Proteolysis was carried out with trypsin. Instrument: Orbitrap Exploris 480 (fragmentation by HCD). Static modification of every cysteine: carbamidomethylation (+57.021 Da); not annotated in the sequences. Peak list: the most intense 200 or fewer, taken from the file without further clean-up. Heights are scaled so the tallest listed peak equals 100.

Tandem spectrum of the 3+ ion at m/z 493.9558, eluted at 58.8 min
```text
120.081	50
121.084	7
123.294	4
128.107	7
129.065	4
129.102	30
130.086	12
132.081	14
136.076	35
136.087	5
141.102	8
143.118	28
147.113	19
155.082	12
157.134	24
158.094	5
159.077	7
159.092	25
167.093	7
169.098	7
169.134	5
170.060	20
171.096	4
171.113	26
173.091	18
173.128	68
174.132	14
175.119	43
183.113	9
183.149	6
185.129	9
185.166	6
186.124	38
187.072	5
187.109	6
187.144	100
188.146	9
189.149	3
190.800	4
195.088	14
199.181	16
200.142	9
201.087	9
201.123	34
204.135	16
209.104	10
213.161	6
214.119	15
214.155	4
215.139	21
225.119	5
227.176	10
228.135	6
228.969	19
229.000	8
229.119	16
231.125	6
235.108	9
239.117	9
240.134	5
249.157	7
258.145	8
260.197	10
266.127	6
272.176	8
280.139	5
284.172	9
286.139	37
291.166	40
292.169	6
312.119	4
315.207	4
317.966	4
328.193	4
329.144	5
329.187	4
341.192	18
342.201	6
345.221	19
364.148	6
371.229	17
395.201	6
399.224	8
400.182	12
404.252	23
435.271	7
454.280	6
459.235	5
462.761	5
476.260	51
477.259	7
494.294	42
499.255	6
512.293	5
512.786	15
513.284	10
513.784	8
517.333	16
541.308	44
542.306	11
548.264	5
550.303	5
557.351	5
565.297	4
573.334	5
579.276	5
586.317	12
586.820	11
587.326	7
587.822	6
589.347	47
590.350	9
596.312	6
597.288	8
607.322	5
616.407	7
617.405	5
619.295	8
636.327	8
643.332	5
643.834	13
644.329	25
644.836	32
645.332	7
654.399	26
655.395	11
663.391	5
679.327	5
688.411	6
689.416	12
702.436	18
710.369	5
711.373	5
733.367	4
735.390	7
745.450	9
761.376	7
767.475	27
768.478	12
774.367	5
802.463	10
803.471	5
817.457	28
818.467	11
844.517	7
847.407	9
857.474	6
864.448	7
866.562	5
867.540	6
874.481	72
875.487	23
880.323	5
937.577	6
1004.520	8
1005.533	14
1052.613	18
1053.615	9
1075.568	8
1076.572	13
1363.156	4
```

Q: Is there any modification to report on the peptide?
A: None.

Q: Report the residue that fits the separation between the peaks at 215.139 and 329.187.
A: Between the peaks lies a gap of 114.048, matching asparagine (N), for which the residue mass is 114.043.

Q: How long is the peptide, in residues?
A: It has 14 residues.

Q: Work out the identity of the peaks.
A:
mz,ion
187.144,a2
541.308,y5
129.102,y1-H2O
767.475,y7
654.399,y6
215.139,b2
147.113,y1
341.192,y3
1052.613,y10
130.086,y1-NH3
768.478,y7 isotope
284.172,y2
1053.615,y10 isotope
188.146,a2 isotope
597.288,b6-NH3
596.312,b6-H2O
937.577,y9
454.280,y4
866.562,y8
329.187,b3

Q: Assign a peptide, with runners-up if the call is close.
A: TLNVDAVIISIGHK (99%)

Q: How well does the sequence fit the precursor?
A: Taking 493.9558 as the calculated m/z, the error equals -0.1 ppm.